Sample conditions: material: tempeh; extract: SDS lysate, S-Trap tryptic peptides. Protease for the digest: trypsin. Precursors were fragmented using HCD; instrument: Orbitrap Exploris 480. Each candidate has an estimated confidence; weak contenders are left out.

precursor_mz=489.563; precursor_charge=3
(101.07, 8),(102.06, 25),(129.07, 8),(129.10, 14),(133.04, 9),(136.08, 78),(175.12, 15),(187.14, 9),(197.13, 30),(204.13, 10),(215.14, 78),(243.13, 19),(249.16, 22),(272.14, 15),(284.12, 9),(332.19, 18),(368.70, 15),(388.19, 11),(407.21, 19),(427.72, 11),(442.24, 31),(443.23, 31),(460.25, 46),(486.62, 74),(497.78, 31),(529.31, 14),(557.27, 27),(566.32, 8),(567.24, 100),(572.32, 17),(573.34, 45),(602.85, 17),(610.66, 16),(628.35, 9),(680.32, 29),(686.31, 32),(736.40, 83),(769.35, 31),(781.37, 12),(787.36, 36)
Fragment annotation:
| m/z | ion |
|---|---|
| 175.12 | y1+ |
| 407.21 | y3+ |
| 567.24 | y4+ |
| 284.12 | y4++ |
| 680.32 | y5+ |
| 781.37 | y6+ |
| 272.14 | b2+ |
| 442.24 | b4+ |
| 557.27 | b5+ |
| 686.31 | b6+ |
| 787.36 | b7+ |
| 769.35 | b7-H2O+ |
| 102.06 | imm E |
| 133.04 | imm C(cam) |
Top candidate: RN(+0.98)GIDETIC(+57.02)TMR
Est. probability: 90%
Modified residues: deamidation on N2 and carbamidomethylation on C9; Monoisotopic mass: 1465.6653 Da; Matched intensity: 35%